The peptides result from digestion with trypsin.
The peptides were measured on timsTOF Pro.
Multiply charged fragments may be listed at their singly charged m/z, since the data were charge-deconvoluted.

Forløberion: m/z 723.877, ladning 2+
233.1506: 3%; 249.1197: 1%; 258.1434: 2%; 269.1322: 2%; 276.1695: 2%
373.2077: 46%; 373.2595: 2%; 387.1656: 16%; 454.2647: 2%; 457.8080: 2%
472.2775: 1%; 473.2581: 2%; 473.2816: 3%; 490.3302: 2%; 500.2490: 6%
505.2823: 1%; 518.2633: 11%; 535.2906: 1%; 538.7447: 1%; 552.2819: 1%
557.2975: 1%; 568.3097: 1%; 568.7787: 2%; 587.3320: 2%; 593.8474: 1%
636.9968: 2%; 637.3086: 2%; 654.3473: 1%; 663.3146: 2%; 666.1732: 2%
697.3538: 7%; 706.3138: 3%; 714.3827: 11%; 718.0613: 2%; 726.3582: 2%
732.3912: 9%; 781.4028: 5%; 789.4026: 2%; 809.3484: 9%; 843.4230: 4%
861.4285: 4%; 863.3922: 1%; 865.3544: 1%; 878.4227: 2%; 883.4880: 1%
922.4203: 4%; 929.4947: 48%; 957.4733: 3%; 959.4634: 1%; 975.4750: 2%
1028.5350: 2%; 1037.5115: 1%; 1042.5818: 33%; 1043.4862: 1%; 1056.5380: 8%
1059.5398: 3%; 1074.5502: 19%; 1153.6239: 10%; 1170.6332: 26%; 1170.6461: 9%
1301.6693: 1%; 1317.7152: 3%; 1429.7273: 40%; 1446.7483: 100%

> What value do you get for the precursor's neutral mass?
First m/z − 1.00728, then × 2: 1445.739 Da.

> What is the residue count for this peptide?
11 amino acid residues.

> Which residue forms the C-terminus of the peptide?
Lysine (K)

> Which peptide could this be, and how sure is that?
EFQIK(hib)ENVPEK
Probability: 90%

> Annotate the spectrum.
a2 249.1197
y2-H2O 258.1434
y3 373.2077
b3-H2O 387.1656
y4-H2O 454.2647
y4 472.2775
b4-H2O 500.2490
b4 518.2633
internal K(hib)ENV 557.2975
y5-H2O 568.3097
y6-H2O 697.3538
b5-H2O 714.3827
b5 732.3912
b6-H2O 843.4230
b6 861.4285
y7 929.4947
b7-H2O 957.4733
b7 975.4750
y8 1042.5818
b8-H2O 1056.5380
b8 1074.5502
y9-NH3 1153.6239
y9 1170.6332
y10 1317.7152
parent 1446.7483

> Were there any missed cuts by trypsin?
It has none.

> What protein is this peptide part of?
N-myc-interactor (Nmi, O35309), residues 58 to 68.